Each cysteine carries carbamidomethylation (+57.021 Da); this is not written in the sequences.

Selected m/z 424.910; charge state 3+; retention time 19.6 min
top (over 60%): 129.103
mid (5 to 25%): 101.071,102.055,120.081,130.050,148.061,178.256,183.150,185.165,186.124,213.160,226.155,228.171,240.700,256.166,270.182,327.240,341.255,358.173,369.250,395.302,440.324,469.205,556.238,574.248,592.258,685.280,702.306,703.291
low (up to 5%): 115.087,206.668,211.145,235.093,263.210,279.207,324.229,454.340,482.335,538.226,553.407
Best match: VKVLLQGKGDSE
Estimated confidence: 0.99
Modified residues: none | Molecular formula: C55H97N15O19 | Explained intensity: 39% | Bond coverage: 7 of 11 | From protein: Myosin-9 (MYH9, P35579) | Protein's organism: Homo sapiens | Precursor neutral mass: 1271.708 Da | Residues the ladder does not order: V1-K2, G7-D10
Fragment assignments: 148.06 (y1), 235.09 (y2), 592.26 (y6), 228.17 (b2), 327.24 (b3), 440.32 (b4), 553.41 (b5), 130.05 (y1-H2O), 574.25 (y6-H2O), 702.31 (y7-H2O), 703.29 (y7-NH3), 211.15 (b2-NH3), 341.26 (KVL internal), 358.17 (GKGD internal), 454.34 (KVLL internal), 101.07 (immonium Q), 102.06 (immonium E)

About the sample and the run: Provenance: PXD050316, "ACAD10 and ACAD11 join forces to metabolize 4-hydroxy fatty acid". This one is from Homo sapiens. The sample: material: cell lysate affinity pull-down; extract: anti-HA pull-down. enzyme=Glu-C. Acquisition details: instrument Orbitrap Fusion Lumos, fragmentation HCD.